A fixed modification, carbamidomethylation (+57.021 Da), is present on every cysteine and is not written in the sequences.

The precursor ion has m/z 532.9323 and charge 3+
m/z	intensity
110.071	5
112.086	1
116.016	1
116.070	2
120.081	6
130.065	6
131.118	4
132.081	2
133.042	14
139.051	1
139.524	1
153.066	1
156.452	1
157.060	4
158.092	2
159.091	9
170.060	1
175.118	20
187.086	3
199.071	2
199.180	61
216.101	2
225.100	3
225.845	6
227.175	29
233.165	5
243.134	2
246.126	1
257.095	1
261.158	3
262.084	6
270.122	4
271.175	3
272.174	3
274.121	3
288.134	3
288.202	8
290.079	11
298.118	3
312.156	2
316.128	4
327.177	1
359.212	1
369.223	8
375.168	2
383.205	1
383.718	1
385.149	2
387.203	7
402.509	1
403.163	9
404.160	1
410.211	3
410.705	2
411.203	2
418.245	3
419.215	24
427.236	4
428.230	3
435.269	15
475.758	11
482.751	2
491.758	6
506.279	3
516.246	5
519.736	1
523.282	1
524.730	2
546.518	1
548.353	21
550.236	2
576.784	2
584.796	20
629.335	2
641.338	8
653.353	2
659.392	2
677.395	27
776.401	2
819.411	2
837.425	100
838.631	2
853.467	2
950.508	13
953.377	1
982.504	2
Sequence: EWIWESLFHPPR
Conf.: near certain, 99%
Modifications: none | Theoretical neutral mass: 1595.7885 Da | Mass error: -8.4 ppm | Backbone bonds with an ion: 10 of 11 | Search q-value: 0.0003 | From protein: AT-rich interactive domain-containing protein 2 (ARID2, Q68CP9) | Protein's organism: Homo sapiens | Precursor neutral mass: 1595.775 Da | Cleavage: one end was not made by the enzyme | Order not fixed by the main ion series: E1-W2
Ions assigned: 175.118 -> y1 +R, 272.174 -> y2 +P, 369.223 -> y3 +P, 506.279 -> y4 +H, 653.353 -> y5 +F, 327.177 -> y5++, 383.718 -> y6++ +L, 853.467 -> y7 +S, 427.236 -> y7++, 982.504 -> y8 +E, 491.758 -> y8++, 584.796 -> y9++ +W, 641.338 -> y10++ +I, 316.128 -> b2 +EW, 158.092 -> y1-NH3, 482.751 -> y8-H2O++, 298.118 -> b2-H2O, 411.203 -> b3-H2O, 288.134 -> a2, 516.246 -> int. IWES, 110.071 -> imm(H), 112.086 -> imm(R-NH3), 120.081 -> imm(F), 159.091 -> imm(W)

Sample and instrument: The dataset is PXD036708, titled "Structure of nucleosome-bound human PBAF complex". The sample under study is from Homo sapiens. Protease: trypsin. Recorded with HCD fragmentation (instrument: Q Exactive).